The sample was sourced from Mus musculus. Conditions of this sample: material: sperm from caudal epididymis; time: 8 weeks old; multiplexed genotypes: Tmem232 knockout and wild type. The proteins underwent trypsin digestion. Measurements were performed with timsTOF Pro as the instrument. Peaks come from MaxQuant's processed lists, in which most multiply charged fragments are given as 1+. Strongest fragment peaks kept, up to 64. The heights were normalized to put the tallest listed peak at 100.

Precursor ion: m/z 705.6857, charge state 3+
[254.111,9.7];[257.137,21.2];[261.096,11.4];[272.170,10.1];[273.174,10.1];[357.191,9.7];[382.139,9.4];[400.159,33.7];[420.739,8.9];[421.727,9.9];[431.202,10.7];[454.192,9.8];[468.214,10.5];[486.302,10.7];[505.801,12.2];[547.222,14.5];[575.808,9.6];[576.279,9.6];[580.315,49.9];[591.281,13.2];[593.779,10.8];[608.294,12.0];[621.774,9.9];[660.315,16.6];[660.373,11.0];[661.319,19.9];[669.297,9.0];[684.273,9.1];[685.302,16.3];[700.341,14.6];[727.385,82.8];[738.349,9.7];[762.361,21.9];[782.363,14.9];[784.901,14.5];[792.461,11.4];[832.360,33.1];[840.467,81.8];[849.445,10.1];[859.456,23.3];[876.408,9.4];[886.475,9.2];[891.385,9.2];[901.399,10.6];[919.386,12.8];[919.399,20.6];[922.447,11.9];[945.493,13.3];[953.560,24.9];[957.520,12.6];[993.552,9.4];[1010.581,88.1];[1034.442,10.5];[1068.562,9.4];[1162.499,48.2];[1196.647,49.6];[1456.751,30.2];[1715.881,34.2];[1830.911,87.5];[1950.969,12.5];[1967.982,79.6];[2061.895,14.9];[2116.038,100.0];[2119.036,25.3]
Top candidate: none found
Precursor neutral mass: 2114.035 Da